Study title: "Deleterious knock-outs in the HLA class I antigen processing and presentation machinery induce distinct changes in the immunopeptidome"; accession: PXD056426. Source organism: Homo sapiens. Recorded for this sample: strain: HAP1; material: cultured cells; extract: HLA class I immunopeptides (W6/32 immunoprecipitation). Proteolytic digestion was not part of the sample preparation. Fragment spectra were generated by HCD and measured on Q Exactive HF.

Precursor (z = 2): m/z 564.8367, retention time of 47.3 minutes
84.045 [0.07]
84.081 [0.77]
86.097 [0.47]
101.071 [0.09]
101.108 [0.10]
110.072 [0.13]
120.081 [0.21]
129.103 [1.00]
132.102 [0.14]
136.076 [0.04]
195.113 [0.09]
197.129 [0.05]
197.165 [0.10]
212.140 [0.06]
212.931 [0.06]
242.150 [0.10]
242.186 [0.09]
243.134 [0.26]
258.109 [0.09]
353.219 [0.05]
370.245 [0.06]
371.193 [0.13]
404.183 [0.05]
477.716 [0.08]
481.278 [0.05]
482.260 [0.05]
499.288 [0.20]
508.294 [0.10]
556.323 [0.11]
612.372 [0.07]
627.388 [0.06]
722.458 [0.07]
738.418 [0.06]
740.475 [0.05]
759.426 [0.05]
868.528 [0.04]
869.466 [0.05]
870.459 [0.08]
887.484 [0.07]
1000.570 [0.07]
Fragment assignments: 84.081 imm. K-NH3, 86.097 imm. L/I, 243.134 y2-H2O, 499.288 b4, 132.102 y1, 371.193 y3-H2O, 556.323 prec-NH3²⁺, 101.108 a1, 242.150 LQ internal, 258.109 QE internal, 242.186 b2, 101.071 imm. Q, 870.459 y7-NH3, 722.458 b6-H2O, 887.484 y7, 1000.570 y8, 84.045 imm. E-H2O, 612.372 y5-H2O, 627.388 b5, 370.245 b3, 740.475 b6, 481.278 b4-H2O, 353.219 b3-NH3, 759.426 y6, 482.260 b4-NH3, 868.528 b7
Possible peptides:
1) KLQEKIQEL - 0.99
Elemental formula: C50H89N13O16 | Theoretical neutral mass: 1127.6550 Da | Share of listed intensity explained: 62% | Backbone bonds with an ion: 8 of 8 | Organism: Homo sapiens